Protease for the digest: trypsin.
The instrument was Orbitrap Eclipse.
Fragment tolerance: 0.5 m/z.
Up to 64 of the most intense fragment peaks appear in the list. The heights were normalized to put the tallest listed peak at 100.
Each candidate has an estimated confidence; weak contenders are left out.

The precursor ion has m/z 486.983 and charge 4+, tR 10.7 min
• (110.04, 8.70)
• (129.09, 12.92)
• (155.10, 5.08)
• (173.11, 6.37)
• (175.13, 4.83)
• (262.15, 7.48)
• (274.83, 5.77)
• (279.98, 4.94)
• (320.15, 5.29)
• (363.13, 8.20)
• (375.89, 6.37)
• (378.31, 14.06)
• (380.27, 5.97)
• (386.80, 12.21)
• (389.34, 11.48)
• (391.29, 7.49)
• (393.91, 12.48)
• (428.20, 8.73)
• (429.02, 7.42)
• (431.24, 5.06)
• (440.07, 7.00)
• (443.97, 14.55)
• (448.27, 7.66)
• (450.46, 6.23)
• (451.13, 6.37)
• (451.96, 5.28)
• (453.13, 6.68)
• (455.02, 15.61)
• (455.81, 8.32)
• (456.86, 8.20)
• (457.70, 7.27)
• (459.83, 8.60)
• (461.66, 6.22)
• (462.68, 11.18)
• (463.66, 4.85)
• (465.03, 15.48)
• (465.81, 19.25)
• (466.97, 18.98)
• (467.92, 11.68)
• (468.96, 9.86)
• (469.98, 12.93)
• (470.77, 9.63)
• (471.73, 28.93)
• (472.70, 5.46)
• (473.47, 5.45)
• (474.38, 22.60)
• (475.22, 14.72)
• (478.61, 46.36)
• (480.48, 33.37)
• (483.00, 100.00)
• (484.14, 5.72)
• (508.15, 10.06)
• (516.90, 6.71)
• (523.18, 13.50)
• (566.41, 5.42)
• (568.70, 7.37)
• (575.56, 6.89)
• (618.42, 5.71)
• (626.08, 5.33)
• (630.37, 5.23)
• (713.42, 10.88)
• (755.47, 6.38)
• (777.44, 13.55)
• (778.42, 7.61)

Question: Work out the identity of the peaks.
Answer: 110.04 imm. H | 173.11 a2 | 175.13 y1 | 262.15 y2 | 320.15 b3-H2O | 389.34 y7++ | 391.29 y3 | 448.27 b4-H2O | 777.44 y7

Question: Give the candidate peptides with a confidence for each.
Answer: EAHKQTTEDKPAAM(+15.99)ESR (prob. 0.99)